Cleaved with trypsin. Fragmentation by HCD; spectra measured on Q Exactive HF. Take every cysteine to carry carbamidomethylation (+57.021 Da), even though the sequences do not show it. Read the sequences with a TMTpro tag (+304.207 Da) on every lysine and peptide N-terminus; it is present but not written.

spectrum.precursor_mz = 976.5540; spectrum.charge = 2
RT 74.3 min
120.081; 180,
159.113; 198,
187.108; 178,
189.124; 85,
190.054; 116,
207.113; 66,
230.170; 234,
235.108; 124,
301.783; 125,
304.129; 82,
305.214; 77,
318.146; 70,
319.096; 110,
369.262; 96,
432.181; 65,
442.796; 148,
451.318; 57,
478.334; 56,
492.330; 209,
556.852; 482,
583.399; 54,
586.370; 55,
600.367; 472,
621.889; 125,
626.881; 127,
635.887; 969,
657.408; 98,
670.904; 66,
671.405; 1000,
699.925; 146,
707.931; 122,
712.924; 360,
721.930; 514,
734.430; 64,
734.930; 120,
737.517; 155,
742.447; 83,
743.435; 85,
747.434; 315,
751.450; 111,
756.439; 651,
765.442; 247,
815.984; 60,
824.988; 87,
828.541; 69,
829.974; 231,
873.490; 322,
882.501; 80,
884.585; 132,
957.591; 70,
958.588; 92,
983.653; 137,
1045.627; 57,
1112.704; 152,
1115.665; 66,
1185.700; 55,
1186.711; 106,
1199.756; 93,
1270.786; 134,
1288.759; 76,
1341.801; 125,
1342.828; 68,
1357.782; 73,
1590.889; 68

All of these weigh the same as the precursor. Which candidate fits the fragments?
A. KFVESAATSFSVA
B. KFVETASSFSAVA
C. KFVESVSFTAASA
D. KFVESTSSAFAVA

The peptide is KFVESAATSFSVA (A).

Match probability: 99%
Ions assigned:
120.081,immonium F
159.113,internal SV-CO
187.108,internal SV
189.124,y2
207.113,internal SF-CO
235.108,internal SF
305.214,cleaved tag
626.881,b6-H2O++
635.887,b6++
671.405,b7++
712.924,b8-H2O++
721.930,b8++
737.517,b1
756.439,b9-H2O++
765.442,b9++
829.974,b10-H2O++
873.490,b11-H2O++
882.501,b11++
884.585,b2
983.653,b3
1112.704,b4
1341.801,b7